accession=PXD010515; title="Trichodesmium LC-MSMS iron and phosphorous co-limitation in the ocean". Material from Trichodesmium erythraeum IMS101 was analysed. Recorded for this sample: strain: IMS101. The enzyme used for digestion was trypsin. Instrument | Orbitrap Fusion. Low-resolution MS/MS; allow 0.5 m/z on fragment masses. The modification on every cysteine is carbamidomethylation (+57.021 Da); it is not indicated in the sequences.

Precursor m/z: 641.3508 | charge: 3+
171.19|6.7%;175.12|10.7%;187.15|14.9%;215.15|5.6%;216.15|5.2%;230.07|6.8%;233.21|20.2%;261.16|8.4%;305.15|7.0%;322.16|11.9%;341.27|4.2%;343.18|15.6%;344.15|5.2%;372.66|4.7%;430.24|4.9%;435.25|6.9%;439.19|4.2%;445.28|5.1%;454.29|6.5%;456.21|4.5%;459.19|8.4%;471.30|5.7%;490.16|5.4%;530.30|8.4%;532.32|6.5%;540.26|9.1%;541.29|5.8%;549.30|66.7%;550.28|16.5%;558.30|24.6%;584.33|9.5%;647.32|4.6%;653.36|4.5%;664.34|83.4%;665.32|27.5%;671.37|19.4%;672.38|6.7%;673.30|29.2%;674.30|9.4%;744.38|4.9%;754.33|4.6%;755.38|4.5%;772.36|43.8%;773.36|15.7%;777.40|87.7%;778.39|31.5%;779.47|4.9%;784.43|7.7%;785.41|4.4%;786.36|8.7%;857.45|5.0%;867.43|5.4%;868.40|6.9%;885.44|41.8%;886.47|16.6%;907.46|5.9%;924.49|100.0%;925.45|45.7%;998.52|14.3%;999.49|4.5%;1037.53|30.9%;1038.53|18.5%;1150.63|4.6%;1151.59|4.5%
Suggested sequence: DVSKQDVLLFIDNIFR, probability 99%
Modifications: none | Mass error: -0.2 ppm | Share of listed intensity explained: 80% | Backbone bonds with an ion: 13 of 15 | Taxon: Trichodesmium erythraeum | Order taken from the database: D1-V2, S3-K4
Matched peaks:
* 175.12 = y1
* 322.16 = y2
* 435.25 = y3
* 549.30 = y4
* 664.34 = y5
* 777.40 = y6
* 924.49 = y7
* 1037.53 = y8
* 1150.63 = y9
* 215.15 = b2
* 430.24 = b4
* 558.30 = b5
* 673.30 = b6
* 772.36 = b7
* 885.44 = b8
* 998.52 = b9
* 305.15 = y2-NH3
* 532.32 = y4-NH3
* 647.32 = y5-NH3
* 907.46 = y7-NH3
* 540.26 = b5-H2O
* 754.33 = b7-H2O
* 867.43 = b8-H2O
* 868.40 = b8-NH3
* 187.15 = a2
* 530.30 = a5
* 550.28 = y4 13C
* 665.32 = y5 13C
* 674.30 = b6 13C
* 773.36 = b7 13C
* 778.39 = y6 13C
* 886.47 = b8 13C
* 925.45 = y7 13C
* 999.49 = b9 13C
* 1038.53 = y8 13C